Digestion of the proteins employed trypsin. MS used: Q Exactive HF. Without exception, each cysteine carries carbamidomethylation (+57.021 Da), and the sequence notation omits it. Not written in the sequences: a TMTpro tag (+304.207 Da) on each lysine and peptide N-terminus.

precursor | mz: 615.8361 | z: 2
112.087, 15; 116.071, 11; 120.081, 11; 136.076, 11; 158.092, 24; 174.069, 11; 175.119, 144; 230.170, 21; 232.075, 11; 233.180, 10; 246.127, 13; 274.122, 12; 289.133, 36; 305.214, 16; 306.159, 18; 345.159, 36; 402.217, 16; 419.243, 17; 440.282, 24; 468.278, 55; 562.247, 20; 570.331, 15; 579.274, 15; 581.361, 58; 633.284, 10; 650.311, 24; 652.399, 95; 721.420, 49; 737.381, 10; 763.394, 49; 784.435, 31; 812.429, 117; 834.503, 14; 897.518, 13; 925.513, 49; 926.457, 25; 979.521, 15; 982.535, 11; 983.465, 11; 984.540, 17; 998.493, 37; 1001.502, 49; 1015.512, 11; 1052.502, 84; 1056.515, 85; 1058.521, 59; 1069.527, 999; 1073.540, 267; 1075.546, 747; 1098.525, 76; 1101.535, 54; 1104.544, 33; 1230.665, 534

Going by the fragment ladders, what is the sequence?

Precursor m/z 615.8361, charge 2+, neutral mass 1229.658 Da.

y series (read from the C-terminus; start 19.018, water plus a proton):
y1 175.119: +156.101 = R
y2 306.159: +131.040 = M
y3 419.243: +113.084 = L/I
y4 579.274: +160.031 = C(+57.02)
y5 650.311: +71.037 = A
y6 763.394: +113.083 = L/I
Going from the last y ion to the whole peptide (MH+): 467.27 = Y with the terminal +304.21

Stepping through the b ions from the N-terminus, beginning from a proton (1.007):
b1 468.278: +467.271 = Y with the terminal +304.21
b2 581.361: +113.083 = L/I
b3 652.399: +71.038 = A
b4 812.429: +160.030 = C(+57.02)
b5 925.513: +113.084 = L/I
Remaining mass between the last b ion and MH+ - H2O: 287.14 = possibly M + R, or T + W (order not shown)

Answer: the peptide is YLACLMR, with calculated mass 1229.659 Da. These steps cannot tell L from I.

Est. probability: 99%
Fragment ions:
- p, 1230.665
- y1, 175.119
- b4, 812.429
- b3, 652.399
- b2, 581.361
- b1, 468.278
- y6, 763.394
- b5, 925.513
- y2-NH3, 289.133
- a4, 784.435
- a1, 440.282
- y5, 650.311
- y1-NH3, 158.092
- y4-NH3, 562.247
- y2, 306.159
- y3, 419.243
- cleaved tag, 305.214
- y3-NH3, 402.217
- imm R-NH3, 112.087
- y4, 579.274
- a5, 897.518
- imm Y, 136.076
- y5-NH3, 633.284